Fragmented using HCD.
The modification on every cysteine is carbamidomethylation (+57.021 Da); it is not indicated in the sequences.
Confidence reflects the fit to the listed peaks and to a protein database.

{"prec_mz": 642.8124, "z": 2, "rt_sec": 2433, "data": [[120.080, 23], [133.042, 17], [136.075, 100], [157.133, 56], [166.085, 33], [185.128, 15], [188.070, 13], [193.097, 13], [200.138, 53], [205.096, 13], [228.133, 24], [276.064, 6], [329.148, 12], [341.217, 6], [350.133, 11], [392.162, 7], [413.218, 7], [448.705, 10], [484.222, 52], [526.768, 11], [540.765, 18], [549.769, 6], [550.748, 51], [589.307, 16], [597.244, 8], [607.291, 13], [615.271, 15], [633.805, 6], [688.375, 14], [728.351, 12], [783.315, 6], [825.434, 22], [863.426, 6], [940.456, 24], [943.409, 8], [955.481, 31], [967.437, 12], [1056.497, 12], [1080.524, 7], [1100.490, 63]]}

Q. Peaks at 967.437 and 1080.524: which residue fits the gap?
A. The separation is 113.087, consistent with leucine or isoleucine (L/I) at residue mass 113.084.

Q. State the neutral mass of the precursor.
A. 1283.610 Da, from (m/z − 1.00728) × 2.

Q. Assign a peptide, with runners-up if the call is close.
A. AICDHVRDIW
Confidence: 99%
Alternatives: n/a

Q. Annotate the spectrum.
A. 133.042 immonium C(cam), 157.133 a2, 185.128 b2, 205.096 y1, 276.064 CD internal, 413.218 y6^2, 484.222 b8^2, 540.765 b9^2, 550.748 y8^2, 589.307 y4, 597.244 b5, 607.291 y9^2, 633.805 precursor-H2O^2, 688.375 y5, 825.434 y6, 940.456 y7, 967.437 b8, 1080.524 b9, 1100.490 y8

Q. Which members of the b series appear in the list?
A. b2, b5, b8 and b9.